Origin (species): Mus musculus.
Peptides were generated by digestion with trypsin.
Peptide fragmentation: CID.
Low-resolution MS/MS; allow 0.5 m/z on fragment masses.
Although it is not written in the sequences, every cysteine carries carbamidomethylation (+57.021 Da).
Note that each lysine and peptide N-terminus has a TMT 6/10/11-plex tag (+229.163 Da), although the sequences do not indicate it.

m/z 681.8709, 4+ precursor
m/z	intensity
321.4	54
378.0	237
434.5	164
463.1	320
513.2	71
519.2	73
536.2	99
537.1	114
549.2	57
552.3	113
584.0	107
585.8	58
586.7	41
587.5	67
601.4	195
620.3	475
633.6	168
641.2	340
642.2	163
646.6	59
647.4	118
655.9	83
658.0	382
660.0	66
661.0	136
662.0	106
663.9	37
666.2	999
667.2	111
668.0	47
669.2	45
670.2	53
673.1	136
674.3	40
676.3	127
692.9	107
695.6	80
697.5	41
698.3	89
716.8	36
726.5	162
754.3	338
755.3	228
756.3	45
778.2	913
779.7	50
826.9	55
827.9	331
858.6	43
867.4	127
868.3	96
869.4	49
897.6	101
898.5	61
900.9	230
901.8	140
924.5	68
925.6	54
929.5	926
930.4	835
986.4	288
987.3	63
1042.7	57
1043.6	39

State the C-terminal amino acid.
R (arginine).

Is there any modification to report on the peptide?
Yes, oxidation on M8.

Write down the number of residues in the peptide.
Residue count: 21.

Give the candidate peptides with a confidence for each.
VLAQLLGM(ox)VCEVRPQVHPNYR (prob. 99%)

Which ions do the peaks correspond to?
- y(4), 549.2
- y(9)²⁺, 584.0
- y(10)²⁺, 633.6
- y(11)²⁺, 698.3
- y(12)²⁺, 778.2
- y(14)²⁺, 900.9
- y(15)²⁺, 929.5
- y(15)³⁺, 620.3
- y(16)²⁺, 986.4
- y(16)³⁺, 658.0
- b(3), 513.2
- b(4), 641.2
- b(5), 754.3
- b(6), 867.4
- b(7), 924.5
- b(10)²⁺, 666.2
- b(12)²⁺, 779.7
- b(14)-H2O²⁺, 897.6
- b(4) iso1, 642.2

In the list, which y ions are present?
y4, y9, y10, y11, y12, y14, y15 and y16.

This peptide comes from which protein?
V-type proton ATPase subunit G 2 (Atp6v1g2, Q9WTT4), residues 95 to 115.

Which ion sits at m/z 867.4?
That's b(6) at m/z 867.4, in other words the first 6 residues (VLAQLL), charge 1+.

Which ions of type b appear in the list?
b3, b4, b5, b6, b7, b10 and b12.